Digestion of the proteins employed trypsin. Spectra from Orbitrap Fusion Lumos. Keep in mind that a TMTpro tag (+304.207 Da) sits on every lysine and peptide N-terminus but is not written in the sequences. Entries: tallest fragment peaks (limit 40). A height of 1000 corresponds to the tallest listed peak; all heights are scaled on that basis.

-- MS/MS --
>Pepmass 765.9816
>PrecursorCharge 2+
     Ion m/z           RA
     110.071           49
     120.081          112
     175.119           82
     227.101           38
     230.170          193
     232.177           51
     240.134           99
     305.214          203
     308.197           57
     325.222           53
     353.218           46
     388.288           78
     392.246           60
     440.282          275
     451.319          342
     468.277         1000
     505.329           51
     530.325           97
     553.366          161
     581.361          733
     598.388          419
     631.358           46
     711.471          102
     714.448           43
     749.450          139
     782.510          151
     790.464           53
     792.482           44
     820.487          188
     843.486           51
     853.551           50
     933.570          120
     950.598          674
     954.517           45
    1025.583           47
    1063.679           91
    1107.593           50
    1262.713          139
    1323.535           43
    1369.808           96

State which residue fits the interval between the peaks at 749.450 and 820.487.
The distance between the peaks is 71.037, which fits the residue mass of alanine (A), 71.037.

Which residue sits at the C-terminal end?
Lysine, i.e. K.

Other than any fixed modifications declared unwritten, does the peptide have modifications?
Nope.

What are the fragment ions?
451.32: y1+; 598.39: y2+; 711.47: y3+; 782.51: y4+; 853.55: y5+; 950.60: y6+; 1063.68: y7+; 468.28: b1+; 581.36: b2+; 749.45: b4+; 820.49: b5+; 933.57: b6+; 440.28: a1+; 553.37: a2+; 240.13: int. PAA; 353.22: int. IPAA; 120.08: F immonium; 305.21: whole tag

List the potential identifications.
YIPAAIFK - almost certain, 99%

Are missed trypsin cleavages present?
Zero missed sites.